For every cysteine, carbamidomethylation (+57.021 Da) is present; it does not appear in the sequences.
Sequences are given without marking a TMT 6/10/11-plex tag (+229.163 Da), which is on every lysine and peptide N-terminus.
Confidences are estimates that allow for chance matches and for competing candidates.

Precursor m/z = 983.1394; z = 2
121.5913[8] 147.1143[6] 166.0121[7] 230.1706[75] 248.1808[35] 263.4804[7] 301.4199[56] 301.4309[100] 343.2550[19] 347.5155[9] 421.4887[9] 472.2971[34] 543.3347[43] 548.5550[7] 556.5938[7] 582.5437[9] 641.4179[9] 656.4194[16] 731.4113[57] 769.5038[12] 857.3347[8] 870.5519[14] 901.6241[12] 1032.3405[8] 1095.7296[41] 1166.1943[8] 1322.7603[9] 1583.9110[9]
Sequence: LEAIITPPPAKK 99%
Modified residues: only the fixed ones; Elemental formula: C84[13C]12H164N17[15N]3O22; Calculated mass: 1964.2643 Da; Error: -0.0 ppm; Share of listed intensity explained: 42%; Cleavages seen: 7 of 11; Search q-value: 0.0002; Organism: Mus musculus; Precursor neutral mass: 1964.264 Da; Order taken from the database: P9-K12
Matched peaks:
- 230.1706: whole tag
- 543.3347: b3
- 1095.7296: y6
- 472.2971: b2
- 343.2550: b1
- 656.4194: b4
- 870.5519: b6
- 901.6241: y4
- 769.5038: b5

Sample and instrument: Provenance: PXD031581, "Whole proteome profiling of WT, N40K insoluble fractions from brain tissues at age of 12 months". Sample source (organism): Mus musculus. Sample details: run type: fraction series; material: hippocampus; time: 12 months of age; extract: RIPA-insoluble fraction (8 M urea, 2% SDS); tmt mix: wild type and N40K transgenic; fraction: 35. The sample was digested using trypsin. For these measurements the instrument was Q Exactive HF and fragmentation was done by HCD.